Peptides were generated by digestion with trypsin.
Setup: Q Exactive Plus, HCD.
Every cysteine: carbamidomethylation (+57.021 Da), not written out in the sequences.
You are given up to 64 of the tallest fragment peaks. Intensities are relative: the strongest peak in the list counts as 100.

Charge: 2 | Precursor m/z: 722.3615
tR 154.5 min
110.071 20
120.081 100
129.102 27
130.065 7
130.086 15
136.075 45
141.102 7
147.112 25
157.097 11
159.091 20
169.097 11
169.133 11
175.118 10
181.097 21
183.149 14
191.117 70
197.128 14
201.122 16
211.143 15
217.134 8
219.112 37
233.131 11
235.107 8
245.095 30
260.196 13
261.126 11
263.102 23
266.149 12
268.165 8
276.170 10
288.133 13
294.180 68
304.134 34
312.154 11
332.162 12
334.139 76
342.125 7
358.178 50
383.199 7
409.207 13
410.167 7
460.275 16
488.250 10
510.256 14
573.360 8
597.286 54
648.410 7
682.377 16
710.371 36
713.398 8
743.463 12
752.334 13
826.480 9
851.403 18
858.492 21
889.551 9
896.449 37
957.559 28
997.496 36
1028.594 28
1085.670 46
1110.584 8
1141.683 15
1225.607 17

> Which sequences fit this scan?
AFN[Deamidated]LTWISTDFK
Certainty: high

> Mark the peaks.
147.112	y1
294.180	y2
409.207	y3
510.256	y4
597.286	y5
710.371	y6
896.449	y7
997.496	y8
1110.584	y9
1225.607	y10
219.112	b2
334.139	b3
129.102	y1-H2O
130.086	y1-NH3
276.170	y2-H2O
191.117	a2
201.122	int IS
235.107	int FN[Deamidated]-CO
263.102	int FN[Deamidated]
288.133	int TW
488.250	int TWIS
120.081	F immonium
159.091	W immonium

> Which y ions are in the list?
y1, y2, y3, y4, y5, y6, y7, y8, y9 and y10.

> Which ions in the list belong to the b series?
b2 and b3.

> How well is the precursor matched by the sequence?
Calc. m/z 722.3614, error +0.2 ppm.

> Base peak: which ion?
m/z 120.081 is due to F immonium, that is, the immonium ion of phenylalanine.